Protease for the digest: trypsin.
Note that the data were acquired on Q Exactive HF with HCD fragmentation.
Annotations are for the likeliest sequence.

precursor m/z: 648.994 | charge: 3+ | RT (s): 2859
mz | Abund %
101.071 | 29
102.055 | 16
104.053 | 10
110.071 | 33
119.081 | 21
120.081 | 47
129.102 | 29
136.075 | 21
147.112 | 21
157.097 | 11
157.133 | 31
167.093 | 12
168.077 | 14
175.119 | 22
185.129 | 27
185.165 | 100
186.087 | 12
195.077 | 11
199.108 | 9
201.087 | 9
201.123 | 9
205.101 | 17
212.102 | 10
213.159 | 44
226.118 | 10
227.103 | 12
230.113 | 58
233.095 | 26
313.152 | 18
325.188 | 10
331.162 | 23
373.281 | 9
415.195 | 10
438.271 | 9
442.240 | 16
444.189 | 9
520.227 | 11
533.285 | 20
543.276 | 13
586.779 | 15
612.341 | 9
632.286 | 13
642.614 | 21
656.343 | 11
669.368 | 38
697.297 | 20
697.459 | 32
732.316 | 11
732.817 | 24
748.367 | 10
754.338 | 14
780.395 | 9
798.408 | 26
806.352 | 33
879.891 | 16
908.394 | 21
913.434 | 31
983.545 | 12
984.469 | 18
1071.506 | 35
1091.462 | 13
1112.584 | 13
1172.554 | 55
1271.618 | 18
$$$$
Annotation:
147.112: y1
442.240: y3
612.341: y5
669.368: y6
798.408: y7
913.434: y8
984.469: y9
1071.506: y10
1172.554: y11
586.779: y11++
1271.618: y12
213.159: b2
129.102: y1-H2O
780.395: y7-H2O
656.343: b6-H2O
185.165: a2
313.152: internal TQT-H2O
331.162: internal TQT
101.071: imm. Q
102.055: imm. E
104.053: imm. M
110.071: imm. H
Best candidate: VLTQTMVTSADEGGLH[Carbamidomethyl]TK
Estimated confidence: 75%